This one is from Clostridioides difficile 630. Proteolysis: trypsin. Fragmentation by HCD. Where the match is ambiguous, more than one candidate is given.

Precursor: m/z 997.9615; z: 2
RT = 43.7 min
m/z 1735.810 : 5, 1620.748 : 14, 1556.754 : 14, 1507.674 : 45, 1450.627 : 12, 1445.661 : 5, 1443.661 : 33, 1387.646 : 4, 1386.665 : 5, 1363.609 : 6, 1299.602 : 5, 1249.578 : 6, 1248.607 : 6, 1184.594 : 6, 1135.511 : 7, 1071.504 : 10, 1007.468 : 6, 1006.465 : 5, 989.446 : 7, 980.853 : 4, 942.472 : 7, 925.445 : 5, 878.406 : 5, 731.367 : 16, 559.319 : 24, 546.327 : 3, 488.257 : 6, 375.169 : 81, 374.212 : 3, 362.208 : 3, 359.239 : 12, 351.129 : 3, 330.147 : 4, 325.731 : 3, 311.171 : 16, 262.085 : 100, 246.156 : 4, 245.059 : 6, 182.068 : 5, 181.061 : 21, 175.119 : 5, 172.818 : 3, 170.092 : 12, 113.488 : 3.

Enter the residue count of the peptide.
18 amino acid residues.

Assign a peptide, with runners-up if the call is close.
#1 NM(+15.99)LLGSDLEQM(+15.99)GDAELAR, 0.99

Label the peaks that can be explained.
262.085 -> b2 | 375.169 -> b3 | 1507.674 -> y14 | 1443.661 -> y14-CH4SO | 559.319 -> y5 | 731.367 -> y7 | 311.171 -> b3-CH4SO | 1556.754 -> y15-CH4SO | 1620.748 -> y15 | 359.239 -> y3 | 1450.627 -> y13 | 1071.504 -> y10-CH4SO | 1135.511 -> y10 | 989.446 -> b9 | 1184.594 -> y11-CH4SO | 488.257 -> b4 | 1363.609 -> y12 | 1248.607 -> y11 | 1007.468 -> y9 13C | 245.059 -> b2-NH3 | 175.119 -> y1 | 878.406 -> y8 | 1006.465 -> y9 | 246.156 -> y2 | 374.212 -> int(M(+15.99)LL)